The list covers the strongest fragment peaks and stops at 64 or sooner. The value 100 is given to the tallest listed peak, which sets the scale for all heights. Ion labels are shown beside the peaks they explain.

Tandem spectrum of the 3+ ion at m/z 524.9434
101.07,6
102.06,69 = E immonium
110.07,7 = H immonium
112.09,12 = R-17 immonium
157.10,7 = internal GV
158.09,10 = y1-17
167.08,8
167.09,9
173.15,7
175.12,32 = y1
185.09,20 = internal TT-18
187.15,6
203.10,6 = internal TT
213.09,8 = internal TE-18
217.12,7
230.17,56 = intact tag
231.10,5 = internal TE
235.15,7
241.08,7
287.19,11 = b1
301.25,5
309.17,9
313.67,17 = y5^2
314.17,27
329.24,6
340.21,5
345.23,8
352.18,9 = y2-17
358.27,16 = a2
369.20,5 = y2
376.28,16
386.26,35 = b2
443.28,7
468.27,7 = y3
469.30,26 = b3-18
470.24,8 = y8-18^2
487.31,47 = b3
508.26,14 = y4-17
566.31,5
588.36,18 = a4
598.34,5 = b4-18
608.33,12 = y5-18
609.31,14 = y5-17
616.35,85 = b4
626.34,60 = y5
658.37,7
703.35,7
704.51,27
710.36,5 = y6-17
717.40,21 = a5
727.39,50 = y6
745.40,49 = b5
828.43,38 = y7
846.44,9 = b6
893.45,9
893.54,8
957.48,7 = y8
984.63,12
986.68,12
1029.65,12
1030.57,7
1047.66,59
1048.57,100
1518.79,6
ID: [TMT6plex]-GVTEETTTGVH[Carbamidomethyl]R
Est. probability: 90%
Modifications: a TMT 6/10/11-plex tag on the N-terminus and carbamidomethylation on H11 | Elemental formula: C62[13C]4H110N19[15N]O24 | Mass error: -1.4 ppm | Bonds covered: 10 of 11 | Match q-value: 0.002 | Source protein: Adenosylhomocysteinase (ahcY, Q0KF25) | Species: Cupriavidus necator | Neutral mass: 1571.808 Da

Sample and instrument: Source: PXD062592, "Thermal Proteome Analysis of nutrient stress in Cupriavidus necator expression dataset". Organism(s): Cupriavidus necator H16. Conditions of this sample: strain: H16; material: cells. The protease used was trypsin. Mass spectrometer: Q Exactive. Fragments with a clear isotope pattern were recalculated as singly charged ions.